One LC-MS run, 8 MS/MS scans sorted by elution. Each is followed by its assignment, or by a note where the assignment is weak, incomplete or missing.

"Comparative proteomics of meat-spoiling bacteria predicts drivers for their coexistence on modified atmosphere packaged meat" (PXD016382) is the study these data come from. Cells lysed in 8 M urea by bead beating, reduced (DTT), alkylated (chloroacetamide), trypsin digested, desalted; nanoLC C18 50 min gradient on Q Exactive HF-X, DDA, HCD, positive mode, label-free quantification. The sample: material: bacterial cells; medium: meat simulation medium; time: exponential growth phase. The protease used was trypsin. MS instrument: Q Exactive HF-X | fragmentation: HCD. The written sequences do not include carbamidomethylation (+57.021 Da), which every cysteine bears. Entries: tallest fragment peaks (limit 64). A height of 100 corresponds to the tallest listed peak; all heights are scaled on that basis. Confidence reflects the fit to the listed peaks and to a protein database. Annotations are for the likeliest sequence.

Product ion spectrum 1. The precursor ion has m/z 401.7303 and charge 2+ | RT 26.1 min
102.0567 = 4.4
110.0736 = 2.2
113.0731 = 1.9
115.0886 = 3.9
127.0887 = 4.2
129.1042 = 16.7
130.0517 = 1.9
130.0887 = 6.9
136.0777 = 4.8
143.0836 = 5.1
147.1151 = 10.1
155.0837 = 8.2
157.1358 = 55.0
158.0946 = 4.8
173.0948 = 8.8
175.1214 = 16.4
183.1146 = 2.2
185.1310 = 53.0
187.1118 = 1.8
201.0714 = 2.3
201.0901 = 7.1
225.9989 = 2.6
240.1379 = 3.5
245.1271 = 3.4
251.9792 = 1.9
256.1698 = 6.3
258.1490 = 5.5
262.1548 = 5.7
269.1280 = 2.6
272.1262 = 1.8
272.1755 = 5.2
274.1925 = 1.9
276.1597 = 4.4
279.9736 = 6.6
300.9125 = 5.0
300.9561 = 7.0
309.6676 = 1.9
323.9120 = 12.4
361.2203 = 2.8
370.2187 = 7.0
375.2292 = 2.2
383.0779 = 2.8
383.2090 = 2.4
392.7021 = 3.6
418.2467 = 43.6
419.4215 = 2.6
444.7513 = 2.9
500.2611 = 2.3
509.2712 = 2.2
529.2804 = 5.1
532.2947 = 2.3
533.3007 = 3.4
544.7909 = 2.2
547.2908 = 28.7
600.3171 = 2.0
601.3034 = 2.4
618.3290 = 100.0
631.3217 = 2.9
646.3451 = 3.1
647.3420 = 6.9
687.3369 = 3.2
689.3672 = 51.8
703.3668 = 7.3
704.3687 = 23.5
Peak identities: 175.1214 [y1], 262.1548 [y2], 361.2203 [y3], 418.2467 [y4], 547.2908 [y5], 618.3290 [y6], 309.6676 [y6++], 689.3672 [y7], 185.1310 [b2], 256.1698 [b3], 158.0946 [y1-NH3], 245.1271 [y2-NH3], 529.2804 [y5-H2O], 600.3171 [y6-H2O], 601.3034 [y6-NH3], 157.1358 [a2], 115.0886 [internal-AA-CO], 143.0836 [internal-AA], 173.0948 [internal-AE-CO], 187.1118 [internal-VS], 201.0901 [internal-AE], 272.1262 [internal-AAE], 102.0567 [imm(E)]
Peptide candidates:
#1 LAAEGVSR [99%]
Bonds covered: 7 of 7
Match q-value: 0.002
Stretches of unproven order: none

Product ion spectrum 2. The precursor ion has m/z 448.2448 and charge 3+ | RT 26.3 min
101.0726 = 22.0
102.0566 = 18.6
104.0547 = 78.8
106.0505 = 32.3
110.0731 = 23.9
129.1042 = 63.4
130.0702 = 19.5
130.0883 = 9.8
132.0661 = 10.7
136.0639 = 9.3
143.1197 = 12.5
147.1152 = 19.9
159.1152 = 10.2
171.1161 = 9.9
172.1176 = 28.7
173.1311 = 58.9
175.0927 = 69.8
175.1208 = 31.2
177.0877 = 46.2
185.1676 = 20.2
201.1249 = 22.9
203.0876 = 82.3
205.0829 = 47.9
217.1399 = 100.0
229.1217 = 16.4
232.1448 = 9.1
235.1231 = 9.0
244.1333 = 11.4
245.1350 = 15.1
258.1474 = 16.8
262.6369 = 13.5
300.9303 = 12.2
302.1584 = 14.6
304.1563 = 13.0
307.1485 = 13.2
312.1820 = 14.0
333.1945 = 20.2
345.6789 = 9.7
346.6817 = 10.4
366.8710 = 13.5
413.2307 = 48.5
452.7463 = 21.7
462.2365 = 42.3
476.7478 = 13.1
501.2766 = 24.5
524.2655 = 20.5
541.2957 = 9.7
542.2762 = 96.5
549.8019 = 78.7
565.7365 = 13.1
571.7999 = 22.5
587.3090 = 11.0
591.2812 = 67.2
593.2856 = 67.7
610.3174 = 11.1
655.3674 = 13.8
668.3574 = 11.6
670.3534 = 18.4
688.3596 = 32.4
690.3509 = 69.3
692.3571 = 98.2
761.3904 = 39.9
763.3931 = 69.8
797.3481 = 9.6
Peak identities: 175.1208 [y1], 312.1820 [y2], 413.2307 [y3], 542.2762 [y4], 571.7999 [y9++], 201.1249 [b2], 587.3090 [b5], 688.3596 [b6], 524.2655 [y4-H2O], 262.6369 [y4-H2O++], 670.3534 [b6-H2O], 173.1311 [a2], 102.0566 [imm(E)], 110.0731 [imm(H)]
Peptide candidates:
#1 SLKEETIETHR [95%]
Bonds covered: 7 of 10
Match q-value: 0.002
Stretches of unproven order: S1-L2, K3-E5

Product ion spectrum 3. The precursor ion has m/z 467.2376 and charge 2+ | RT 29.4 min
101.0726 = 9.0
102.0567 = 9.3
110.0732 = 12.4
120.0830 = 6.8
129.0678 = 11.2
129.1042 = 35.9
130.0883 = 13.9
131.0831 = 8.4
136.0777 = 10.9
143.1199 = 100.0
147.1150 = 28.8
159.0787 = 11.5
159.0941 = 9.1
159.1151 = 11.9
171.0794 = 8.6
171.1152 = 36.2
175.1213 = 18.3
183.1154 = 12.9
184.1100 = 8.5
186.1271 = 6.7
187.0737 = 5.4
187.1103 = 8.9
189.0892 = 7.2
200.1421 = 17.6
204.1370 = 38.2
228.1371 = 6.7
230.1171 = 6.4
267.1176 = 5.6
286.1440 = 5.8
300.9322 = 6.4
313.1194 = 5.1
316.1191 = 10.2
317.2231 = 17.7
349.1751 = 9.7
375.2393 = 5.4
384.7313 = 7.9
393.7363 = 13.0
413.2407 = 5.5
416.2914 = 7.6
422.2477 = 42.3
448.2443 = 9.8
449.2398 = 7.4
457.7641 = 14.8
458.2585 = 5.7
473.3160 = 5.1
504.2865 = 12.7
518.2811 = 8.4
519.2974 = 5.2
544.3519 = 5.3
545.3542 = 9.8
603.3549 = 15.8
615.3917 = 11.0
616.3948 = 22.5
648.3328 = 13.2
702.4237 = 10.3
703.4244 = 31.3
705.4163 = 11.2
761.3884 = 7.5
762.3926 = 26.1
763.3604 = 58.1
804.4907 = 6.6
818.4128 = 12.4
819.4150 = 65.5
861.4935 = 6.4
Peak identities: 147.1150 [y1], 448.2443 [y4], 648.3328 [y6], 763.3604 [y7], 171.1152 [b2], 286.1440 [b3], 129.1042 [y1-H2O], 130.0883 [y1-NH3], 143.1199 [a2], 316.1191 [internal-DAE], 102.0567 [imm(E)]
Peptide candidates:
#1 AVDAETAEK [55%]

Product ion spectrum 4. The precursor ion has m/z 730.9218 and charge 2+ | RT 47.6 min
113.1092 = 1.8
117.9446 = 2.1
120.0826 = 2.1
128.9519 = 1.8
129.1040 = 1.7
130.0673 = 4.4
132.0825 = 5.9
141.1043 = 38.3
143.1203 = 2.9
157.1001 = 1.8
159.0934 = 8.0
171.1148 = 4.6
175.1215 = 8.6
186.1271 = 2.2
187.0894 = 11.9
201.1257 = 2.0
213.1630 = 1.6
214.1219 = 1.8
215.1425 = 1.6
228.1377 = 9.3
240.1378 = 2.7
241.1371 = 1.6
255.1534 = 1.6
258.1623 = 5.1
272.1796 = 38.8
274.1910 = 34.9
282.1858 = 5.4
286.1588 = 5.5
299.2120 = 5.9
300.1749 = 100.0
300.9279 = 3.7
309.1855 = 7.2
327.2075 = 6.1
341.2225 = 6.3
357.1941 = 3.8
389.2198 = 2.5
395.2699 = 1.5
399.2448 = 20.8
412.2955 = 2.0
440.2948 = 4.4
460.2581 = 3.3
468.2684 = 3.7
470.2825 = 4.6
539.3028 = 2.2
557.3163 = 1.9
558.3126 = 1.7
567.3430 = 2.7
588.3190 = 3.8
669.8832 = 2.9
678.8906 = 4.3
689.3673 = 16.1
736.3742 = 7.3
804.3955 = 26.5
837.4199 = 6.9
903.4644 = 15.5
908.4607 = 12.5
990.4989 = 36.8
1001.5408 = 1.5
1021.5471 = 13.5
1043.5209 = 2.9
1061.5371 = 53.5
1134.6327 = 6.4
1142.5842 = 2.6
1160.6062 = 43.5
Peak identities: 175.1215 [y1], 736.3742 [y6], 837.4199 [y7], 908.4607 [y8], 1021.5471 [y9], 1134.6327 [y10], 157.1001 [b2], 228.1377 [b3], 327.2075 [b4], 440.2948 [b5], 129.1040 [a2], 299.2120 [a4], 412.2955 [a5]
Peptide candidates:
#1 VGAVIIATPATEYR [90%]
Bonds covered: 8 of 13
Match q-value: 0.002
Stretches of unproven order: V1-G2, P9-Y13
Further peaks fit a co-eluting peptide: LWVASVDTQADVR (2+, m/z 730.39): 274.1910 [y2], 300.1749 [b2], 389.2198 [y3], 399.2448 [b3], 460.2581 [y4], 470.2825 [b4], 557.3163 [b5], 588.3190 [y5], 689.3673 [y6], 804.3955 [y7], 903.4644 [y8], 990.4989 [y9], 1061.5371 [y10], 1160.6062 [y11]

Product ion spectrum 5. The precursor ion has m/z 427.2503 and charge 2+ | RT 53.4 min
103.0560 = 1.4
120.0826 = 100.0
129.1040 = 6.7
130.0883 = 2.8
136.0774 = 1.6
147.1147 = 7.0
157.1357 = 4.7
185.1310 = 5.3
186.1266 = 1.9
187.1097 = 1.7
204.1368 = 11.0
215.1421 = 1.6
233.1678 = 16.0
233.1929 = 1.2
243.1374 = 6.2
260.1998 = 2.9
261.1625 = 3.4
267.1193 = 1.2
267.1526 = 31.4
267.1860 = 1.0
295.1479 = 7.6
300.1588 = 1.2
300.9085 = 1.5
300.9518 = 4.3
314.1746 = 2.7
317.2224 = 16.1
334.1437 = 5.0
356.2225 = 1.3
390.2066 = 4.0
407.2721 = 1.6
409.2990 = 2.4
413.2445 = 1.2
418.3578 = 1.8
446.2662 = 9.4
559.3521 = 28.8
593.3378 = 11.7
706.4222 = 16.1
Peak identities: 147.1147 [y1], 204.1368 [y2], 317.2224 [y3], 446.2662 [y4], 559.3521 [y5], 706.4222 [y6], 295.1479 [b2], 129.1040 [y1-H2O], 130.0883 [y1-NH3], 186.1266 [y2-H2O], 187.1097 [y2-NH3], 267.1526 [a2], 215.1421 [internal-IE-CO], 233.1678 [internal-FI-CO], 243.1374 [internal-IE], 261.1625 [internal-FI], 300.1588 [internal-ELG], 356.2225 [internal-IEL], 390.2066 [internal-FIE], 413.2445 [internal-IELG], 120.0826 [imm(F)]
Peptide candidates:
#1 FFIELGK [98%]
Bonds covered: 6 of 6
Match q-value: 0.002
Stretches of unproven order: none

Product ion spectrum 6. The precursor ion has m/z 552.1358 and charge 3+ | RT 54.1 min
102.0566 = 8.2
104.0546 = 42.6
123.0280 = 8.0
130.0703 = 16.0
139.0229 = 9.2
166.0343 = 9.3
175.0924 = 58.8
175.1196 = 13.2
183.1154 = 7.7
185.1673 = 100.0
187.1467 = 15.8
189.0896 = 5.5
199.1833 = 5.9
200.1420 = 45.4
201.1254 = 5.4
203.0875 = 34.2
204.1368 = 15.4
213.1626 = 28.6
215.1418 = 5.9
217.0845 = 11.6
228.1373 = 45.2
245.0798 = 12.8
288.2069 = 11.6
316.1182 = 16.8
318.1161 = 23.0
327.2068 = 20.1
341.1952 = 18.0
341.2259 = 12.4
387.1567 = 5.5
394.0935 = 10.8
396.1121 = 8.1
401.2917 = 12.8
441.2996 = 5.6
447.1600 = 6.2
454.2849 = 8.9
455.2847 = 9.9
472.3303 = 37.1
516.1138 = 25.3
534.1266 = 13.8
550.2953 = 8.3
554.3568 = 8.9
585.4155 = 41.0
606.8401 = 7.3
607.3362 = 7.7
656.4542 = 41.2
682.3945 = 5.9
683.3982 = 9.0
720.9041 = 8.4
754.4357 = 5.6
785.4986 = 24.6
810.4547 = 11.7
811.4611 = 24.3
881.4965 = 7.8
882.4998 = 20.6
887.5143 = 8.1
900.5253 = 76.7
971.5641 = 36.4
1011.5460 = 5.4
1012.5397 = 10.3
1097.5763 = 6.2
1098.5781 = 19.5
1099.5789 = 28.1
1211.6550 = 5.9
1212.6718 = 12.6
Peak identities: none made
Peptide candidates: no confident match

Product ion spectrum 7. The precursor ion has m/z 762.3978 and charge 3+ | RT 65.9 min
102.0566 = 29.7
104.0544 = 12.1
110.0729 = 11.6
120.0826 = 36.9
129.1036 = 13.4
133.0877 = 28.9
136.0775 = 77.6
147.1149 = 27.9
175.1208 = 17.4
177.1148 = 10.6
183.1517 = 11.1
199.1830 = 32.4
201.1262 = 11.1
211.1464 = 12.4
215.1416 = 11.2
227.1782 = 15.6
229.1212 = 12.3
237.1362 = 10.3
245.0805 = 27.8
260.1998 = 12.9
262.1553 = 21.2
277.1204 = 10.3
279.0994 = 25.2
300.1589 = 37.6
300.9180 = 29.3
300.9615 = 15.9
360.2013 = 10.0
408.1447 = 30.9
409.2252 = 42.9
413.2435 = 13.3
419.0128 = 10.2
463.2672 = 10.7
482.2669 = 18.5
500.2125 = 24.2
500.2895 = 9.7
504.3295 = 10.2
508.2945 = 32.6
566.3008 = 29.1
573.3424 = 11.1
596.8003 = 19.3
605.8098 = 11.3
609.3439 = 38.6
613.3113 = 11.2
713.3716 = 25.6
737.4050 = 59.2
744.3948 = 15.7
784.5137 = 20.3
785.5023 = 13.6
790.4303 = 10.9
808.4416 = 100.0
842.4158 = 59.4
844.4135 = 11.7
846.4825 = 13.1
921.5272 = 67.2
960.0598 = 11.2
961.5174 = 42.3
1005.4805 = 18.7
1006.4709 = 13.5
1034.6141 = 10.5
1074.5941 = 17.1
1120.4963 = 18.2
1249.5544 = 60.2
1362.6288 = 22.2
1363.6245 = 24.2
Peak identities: none made
Peptide candidates: no peptide assigned

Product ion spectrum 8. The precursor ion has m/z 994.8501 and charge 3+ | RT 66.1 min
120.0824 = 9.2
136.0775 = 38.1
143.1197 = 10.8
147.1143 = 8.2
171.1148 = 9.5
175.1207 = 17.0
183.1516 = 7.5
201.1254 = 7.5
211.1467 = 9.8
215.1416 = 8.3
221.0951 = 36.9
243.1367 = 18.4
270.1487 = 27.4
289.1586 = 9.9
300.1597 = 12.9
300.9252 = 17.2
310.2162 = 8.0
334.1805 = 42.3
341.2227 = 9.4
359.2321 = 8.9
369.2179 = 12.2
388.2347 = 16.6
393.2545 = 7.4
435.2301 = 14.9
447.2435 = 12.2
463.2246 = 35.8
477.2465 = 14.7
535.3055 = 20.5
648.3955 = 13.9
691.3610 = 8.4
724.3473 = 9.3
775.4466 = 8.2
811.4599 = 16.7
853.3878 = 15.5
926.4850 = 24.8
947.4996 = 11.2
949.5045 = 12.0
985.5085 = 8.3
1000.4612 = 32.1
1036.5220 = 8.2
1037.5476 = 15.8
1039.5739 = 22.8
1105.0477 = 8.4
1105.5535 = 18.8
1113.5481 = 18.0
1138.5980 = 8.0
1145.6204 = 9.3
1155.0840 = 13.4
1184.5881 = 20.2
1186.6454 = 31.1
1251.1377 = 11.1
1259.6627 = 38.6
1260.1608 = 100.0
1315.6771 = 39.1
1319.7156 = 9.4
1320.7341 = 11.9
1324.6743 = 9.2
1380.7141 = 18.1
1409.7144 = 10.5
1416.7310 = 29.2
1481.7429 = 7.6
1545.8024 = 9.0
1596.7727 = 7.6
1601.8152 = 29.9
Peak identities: none made
Peptide candidates: unidentified